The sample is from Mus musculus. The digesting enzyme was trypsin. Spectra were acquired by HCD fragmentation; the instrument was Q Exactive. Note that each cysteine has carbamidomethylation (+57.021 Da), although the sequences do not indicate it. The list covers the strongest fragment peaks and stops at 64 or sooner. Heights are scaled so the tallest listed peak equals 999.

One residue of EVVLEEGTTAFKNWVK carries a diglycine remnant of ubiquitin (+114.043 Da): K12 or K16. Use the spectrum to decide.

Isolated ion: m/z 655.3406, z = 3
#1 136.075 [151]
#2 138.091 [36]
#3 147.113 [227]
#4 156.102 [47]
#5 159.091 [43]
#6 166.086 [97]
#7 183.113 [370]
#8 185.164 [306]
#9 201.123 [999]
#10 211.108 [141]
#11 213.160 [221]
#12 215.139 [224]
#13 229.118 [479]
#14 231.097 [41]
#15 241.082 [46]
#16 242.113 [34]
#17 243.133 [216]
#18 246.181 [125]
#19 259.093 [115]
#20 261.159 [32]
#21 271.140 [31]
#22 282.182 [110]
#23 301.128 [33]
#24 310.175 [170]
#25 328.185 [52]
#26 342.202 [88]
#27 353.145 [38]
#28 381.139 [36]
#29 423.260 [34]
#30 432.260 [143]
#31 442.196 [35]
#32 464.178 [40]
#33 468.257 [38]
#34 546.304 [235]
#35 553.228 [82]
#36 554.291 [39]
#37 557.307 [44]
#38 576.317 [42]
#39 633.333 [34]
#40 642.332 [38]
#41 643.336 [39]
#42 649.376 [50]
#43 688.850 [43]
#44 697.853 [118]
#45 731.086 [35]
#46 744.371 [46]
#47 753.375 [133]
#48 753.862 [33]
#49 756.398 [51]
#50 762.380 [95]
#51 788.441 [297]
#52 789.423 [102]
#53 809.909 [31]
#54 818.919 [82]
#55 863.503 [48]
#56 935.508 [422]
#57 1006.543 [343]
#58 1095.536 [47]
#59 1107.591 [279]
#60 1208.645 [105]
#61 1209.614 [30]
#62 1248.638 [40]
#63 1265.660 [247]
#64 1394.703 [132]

The modified residue is K12: EVVLEEGTTAFK(+114.04)NWVK. Fits K12, not K16: y1+ at 147.113, y2+ at 246.181 and y3+ at 432.260.

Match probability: 99%
What each peak is:
201.12	a2+
229.12	b2+
935.51	y6+
1006.54	y7+
185.16	internal VL-CO
788.44	y5+
1107.59	y8+
1265.66	y10+
546.30	y4+
147.11	y1+
215.14	internal LE-CO
213.16	internal VL
243.13	internal LE
310.18	b3-H2O+
432.26	y3+
211.11	b2-H2O+
753.38	y12-H2O++
1394.70	y11+
246.18	y2+
697.85	y11++
259.09	internal EE
1208.65	y9+
762.38	y12++
342.20	internal VLE
818.92	y13++
328.19	b3+
241.08	internal EE-H2O
159.09	imm. W
688.85	y11-H2O++
231.10	internal EE-CO
1248.64	y10-NH3+
468.26	y6++
642.33	internal K(+114.04)NWV
633.33	y10++
423.26	b4-H2O+
301.13	internal NW
753.86	y12-NH3++
809.91	y13-H2O++